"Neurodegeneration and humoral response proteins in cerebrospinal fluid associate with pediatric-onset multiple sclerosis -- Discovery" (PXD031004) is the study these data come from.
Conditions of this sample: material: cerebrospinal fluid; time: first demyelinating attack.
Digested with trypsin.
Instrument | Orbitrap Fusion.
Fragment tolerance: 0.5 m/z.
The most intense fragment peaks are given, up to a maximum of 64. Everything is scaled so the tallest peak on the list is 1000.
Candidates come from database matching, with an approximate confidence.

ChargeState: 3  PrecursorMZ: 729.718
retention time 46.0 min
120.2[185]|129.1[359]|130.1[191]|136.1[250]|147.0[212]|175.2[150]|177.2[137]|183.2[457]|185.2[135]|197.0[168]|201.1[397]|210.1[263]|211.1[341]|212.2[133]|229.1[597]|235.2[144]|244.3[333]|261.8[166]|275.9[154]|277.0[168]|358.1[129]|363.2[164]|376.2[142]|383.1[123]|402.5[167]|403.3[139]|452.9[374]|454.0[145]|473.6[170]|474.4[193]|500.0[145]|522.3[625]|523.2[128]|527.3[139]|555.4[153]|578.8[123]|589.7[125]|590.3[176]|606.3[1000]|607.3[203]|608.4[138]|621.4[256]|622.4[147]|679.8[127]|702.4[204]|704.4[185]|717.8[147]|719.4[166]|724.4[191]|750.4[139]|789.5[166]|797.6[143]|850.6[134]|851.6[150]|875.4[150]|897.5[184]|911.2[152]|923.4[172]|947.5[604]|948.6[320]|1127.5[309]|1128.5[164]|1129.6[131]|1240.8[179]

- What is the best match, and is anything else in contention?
    GFPRPLENSEIPMIPGAHPK - secure, 99%

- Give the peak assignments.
  * 120.2 = imm F
* 129.1 = y_1-H2O+
* 147.0 = y_1+
* 177.2 = a_2+
* 244.3 = y_2+
* 363.2 = y_3-H2O+
* 474.4 = y_9++
* 500.0 = b_9++
* 527.3 = a_5+
* 555.4 = b_5+
* 606.3 = y_6+
* 607.3 = y_6+ isotope
* 702.4 = y_7-NH3+
* 719.4 = y_7+
* 797.6 = b_7+
* 850.6 = y_8+
* 947.5 = y_9+
* 948.6 = y_9+ isotope
* 1127.5 = b_10+
* 1128.5 = b_10+ isotope
* 1240.8 = b_11+